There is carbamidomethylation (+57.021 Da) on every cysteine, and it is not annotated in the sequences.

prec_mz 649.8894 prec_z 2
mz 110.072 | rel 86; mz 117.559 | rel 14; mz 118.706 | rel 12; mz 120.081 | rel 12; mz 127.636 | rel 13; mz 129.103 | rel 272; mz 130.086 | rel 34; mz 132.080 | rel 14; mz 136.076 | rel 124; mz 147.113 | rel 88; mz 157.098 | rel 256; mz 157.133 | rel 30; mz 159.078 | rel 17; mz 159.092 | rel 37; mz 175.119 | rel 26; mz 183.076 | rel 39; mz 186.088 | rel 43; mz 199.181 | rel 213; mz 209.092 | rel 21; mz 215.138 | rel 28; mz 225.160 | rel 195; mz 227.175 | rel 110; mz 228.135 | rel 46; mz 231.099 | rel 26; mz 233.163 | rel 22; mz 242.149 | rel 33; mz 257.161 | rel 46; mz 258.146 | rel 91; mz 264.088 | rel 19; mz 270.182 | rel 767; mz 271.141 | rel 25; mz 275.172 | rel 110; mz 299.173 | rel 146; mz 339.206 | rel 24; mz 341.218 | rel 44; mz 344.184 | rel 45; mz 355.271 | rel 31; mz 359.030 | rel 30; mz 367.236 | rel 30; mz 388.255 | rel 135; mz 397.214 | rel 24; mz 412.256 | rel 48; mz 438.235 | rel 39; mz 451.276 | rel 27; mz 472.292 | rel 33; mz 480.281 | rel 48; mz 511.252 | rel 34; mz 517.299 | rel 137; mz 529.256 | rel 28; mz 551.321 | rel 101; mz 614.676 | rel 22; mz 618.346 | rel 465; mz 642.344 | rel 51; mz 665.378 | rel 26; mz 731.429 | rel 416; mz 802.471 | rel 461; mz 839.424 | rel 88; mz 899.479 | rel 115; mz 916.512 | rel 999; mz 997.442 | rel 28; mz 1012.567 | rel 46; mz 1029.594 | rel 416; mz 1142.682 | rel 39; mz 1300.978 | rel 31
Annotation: 129.103 is a_2; 130.086 is y_1-NH3; 147.113 is y_1; 157.098 is b_2; 186.088 is NA internal; 199.181 is LL-CO internal; 215.138 is IT internal; 227.175 is LL internal; 228.135 is LN internal; 231.099 is TE internal; 242.149 is LQ internal; 257.161 is y_2-H2O; 258.146 is y_2-NH3; 270.182 is b_3; 275.172 is y_2; 299.173 is LNA internal; 341.218 is LLN internal; 344.184 is ITE internal; 388.255 is y_3; 412.256 is LLNA internal; 480.281 is b_5-NH3; 517.299 is y_4; 551.321 is b_6-NH3; 618.346 is y_5; 731.429 is y_6; 802.471 is y_7; 899.479 is y_8-NH3; 916.512 is y_8; 1012.567 is y_9-NH3; 1029.594 is y_9; 1142.682 is y_10
Best candidate: GVLLNAITELQK, 0.99
PTMs: none | Calculated mass: 1297.7606 Da | Mass error: +2.8 ppm | Matched intensity: 82% | From protein: Protein MEMO1 (MEMO1, Q9Y316) | Taxon: Homo sapiens | Measured neutral mass: 1297.764 Da | Order not shown by the fragments: G1-V2

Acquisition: Sample organism: Homo sapiens. The experiment used HCD for fragmentation.